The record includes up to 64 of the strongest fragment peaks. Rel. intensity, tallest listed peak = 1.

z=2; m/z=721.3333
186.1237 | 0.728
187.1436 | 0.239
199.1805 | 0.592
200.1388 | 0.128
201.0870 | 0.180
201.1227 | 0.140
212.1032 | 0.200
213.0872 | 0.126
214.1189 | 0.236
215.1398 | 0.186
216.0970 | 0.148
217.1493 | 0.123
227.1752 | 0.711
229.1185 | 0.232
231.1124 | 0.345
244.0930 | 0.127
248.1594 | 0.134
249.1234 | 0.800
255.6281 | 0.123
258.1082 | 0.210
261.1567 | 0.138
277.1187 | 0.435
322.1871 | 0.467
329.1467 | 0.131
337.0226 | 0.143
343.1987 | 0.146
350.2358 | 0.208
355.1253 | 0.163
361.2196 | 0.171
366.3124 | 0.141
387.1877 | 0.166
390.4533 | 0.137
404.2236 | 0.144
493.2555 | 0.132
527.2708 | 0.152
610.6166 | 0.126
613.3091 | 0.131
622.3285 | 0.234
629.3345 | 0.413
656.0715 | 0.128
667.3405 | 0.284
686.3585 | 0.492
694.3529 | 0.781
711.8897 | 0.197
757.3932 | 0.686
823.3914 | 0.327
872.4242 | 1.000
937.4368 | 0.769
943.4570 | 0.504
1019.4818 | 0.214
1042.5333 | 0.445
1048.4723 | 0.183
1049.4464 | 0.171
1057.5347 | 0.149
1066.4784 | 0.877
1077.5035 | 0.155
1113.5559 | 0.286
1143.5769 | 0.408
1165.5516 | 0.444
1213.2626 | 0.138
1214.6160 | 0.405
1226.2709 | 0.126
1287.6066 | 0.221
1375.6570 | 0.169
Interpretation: EFVENEGEFSVR
Confidence: firm, 99%
Could also be: none found
Mods: none; Matched intensity: 26%; Species: Chlorobaculum tepidum; Order not fixed by the main ion series: E1-F2, G7-F9, S10-R12
Peak identities: 361.2196 y3 +SVR | 694.3529 y6 +GEF | 823.3914 y7 +E | 937.4368 y8 +N | 1066.4784 y9 +E | 1165.5516 y10 +V | 277.1187 b2 +EF | 1048.4723 y9-H2O | 1049.4464 y9-NH3 | 249.1234 a2

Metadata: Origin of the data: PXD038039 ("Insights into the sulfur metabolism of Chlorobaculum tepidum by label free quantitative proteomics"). The biological source of the sample is Chlorobaculum tepidum TLS. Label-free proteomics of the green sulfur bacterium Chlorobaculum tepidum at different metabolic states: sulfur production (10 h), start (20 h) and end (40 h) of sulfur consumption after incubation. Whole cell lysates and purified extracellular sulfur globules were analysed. Lysis in S-TRAP buffer, TCEP/IAA, S-TRAP digestion, C18 desalting; nanoLC (C18, 45 min gradient for globules, 180 min for cells) on Orbitrap Fusion Lumos, DDA, HCD. Experimental condition: material: extracellular sulfur globules; time: 20 hours post incubation. Digested with trypsin. MS2 fragmentation method: HCD.